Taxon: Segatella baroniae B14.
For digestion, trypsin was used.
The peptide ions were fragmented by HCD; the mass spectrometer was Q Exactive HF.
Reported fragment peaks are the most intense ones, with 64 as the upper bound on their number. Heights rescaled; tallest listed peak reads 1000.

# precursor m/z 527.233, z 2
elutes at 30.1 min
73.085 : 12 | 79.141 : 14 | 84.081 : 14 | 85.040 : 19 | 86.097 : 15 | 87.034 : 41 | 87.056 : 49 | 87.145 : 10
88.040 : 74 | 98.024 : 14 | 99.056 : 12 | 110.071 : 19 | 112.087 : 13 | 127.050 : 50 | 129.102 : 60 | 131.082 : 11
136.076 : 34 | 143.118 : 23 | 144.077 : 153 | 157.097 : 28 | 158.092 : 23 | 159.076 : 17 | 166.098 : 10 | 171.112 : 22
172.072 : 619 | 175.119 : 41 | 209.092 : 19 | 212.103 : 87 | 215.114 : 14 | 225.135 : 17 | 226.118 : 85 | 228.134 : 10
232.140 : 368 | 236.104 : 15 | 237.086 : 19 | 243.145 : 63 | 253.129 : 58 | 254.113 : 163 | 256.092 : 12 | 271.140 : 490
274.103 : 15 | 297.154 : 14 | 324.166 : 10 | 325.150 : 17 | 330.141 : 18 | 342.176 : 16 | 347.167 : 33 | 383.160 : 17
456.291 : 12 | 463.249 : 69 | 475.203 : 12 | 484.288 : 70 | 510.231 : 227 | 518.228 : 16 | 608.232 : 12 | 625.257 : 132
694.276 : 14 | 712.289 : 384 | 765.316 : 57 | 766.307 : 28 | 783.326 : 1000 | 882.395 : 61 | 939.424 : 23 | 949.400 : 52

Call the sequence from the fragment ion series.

The precursor m/z of 527.233 at charge 2+ translates to a neutral mass of 1052.451 Da.

y series (read from the C-terminus; start 19.018, water plus a proton):
y1 175.119: +156.101 = R
y2 232.140: +57.021 = G
y3 347.167: +115.027 = D
y4 510.231: +163.064 = Y
y5 625.257: +115.026 = D
y6 712.289: +87.032 = S
y7 783.326: +71.037 = A
y8 882.395: +99.069 = V
y9 939.424: +57.029 = G
Step from the final y ion to the whole peptide (MH+): 114.03 = N

From a start of one proton (1.007), the b ions read from the N-terminal end:
b2 172.072: +171.065 = maybe G + N; order not shown
b3 271.140: +99.068 = V
b4 342.176: +71.036 = A

The peptide NGVASDYDGR is the match, with a theoretical mass of 1052.452 Da.

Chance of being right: 99%
Annotated peaks: 783.326: y7, 172.072: b2, 271.140: b3, 712.289: y6, 232.140: y2, 510.231: y4, 254.113: b3-NH3, 144.077: a2, 625.257: y5, 88.040: Imm-D, 243.145: a3, 882.395: y8, 129.102: GV-CO internal, 253.129: b3-H2O, 765.316: y7-H2O, 87.056: a1, 175.119: y1, 136.076: Imm-Y, 347.167: y3, 157.097: GV internal, 766.307: y7-NH3, 143.118: VA-CO internal, 158.092: y1-NH3, 939.424: y9, 171.112: VA internal, 330.141: y3-NH3, 325.150: b4-NH3, 159.076: AS internal, 383.160: y7-H2O^2, 518.228: parent-H2O^2, 342.176: b4, 274.103: ASD internal, 215.114: y2-NH3, 694.276: y6-H2O, 112.087: Imm-R-NH3, 608.232: y5-NH3, 256.092: ASD-H2O internal, 131.082: AS-CO internal, 324.166: b4-H2O, 228.134: GVA internal